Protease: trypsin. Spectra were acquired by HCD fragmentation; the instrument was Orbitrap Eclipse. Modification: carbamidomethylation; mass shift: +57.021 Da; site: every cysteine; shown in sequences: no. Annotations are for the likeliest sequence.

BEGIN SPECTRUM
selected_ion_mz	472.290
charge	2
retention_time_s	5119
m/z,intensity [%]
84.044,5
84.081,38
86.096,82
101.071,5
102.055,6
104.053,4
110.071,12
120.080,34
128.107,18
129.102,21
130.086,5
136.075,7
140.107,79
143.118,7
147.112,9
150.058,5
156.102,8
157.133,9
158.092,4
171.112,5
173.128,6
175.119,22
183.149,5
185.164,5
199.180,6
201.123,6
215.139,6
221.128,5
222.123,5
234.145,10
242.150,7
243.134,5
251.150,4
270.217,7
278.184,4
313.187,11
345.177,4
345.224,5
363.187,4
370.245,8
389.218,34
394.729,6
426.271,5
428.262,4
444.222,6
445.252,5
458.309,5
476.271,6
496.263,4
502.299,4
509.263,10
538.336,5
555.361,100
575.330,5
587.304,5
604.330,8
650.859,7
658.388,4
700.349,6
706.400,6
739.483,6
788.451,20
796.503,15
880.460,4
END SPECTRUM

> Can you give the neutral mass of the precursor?
Neutral mass: 942.565 Da; formula: (m/z − 1.00728) × 2.

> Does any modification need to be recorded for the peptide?
Yes. On the peptide: propionylation on K3.

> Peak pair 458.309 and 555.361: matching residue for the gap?
gap=97.052; residue=proline (P); residue mass=97.053

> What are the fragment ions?
* 86.096 = immonium L/I
* 120.080 = immonium F
* 143.118 = int LG-CO
* 158.092 = y1-NH3
* 171.112 = int LG
* 175.119 = y1
* 242.150 = int GK(+56.03)
* 278.184 = y5++
* 345.224 = y3
* 370.245 = y6++
* 389.218 = b3
* 458.309 = y4
* 538.336 = y5-NH3
* 555.361 = y5
* 739.483 = y6
* 796.503 = y7

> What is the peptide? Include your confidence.
FGK(+56.03)PLGIR - probable, 90%

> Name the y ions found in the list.
y1, y3, y4, y5, y6 and y7.

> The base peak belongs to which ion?
The annotation at m/z 555.361 is y5, which stands for the last 5 residues (PLGIR), charge 1+.

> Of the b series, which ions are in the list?
b3.